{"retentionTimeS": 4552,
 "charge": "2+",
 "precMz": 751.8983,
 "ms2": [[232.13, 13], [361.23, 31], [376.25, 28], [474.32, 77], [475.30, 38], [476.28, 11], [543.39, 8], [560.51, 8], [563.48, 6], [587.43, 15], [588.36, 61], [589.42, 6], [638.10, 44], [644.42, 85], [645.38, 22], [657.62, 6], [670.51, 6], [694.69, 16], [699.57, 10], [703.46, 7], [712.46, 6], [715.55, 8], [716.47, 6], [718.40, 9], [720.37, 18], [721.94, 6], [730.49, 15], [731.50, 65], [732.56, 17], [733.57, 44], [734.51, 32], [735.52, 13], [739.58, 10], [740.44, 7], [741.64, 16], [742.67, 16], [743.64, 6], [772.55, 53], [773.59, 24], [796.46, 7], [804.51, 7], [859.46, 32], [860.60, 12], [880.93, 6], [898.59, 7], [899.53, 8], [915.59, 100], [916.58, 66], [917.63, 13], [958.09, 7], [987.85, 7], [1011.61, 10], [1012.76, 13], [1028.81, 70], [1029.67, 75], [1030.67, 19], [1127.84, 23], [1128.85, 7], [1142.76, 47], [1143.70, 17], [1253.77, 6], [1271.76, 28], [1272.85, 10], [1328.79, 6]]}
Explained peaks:
232.13,y2
361.23,y3
474.32,y4
587.43,y5
644.42,y6
772.55,y7
915.59,y8
1028.81,y9
1127.84,y10
638.10,y11^2
694.69,y12^2
376.25,b3
588.36,b5
731.50,b6
859.46,b7
1029.67,b9
1142.76,b10
1271.76,b11
1328.79,b12
899.53,b8-NH3
1253.77,b11-H2O
703.46,a6
1011.61,b9-H2O or y9-NH3
589.42,b5 M+1
645.38,y6 M+1
732.56,b6 M+1
773.59,y7 M+1
860.60,b7 M+1
1030.67,b9 M+1
1128.85,y10 M+1
1143.70,b10 M+1
1272.85,b11 M+1
Top hit: DLM(+15.99)VLE(+14.02)QGIIEGR [good]
Chemical formula: C64H111N17O22S; Precursor mass error: +0.7 ppm; Bond coverage: 12 of 12

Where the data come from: The material is from Clostridioides difficile 050-P50-2011. Enzyme used for proteolysis: trypsin. Tandem mass spectra were obtained on LTQ Orbitrap Elite by means of CID fragmentation. Low-resolution MS/MS; allow 0.5 m/z on fragment masses.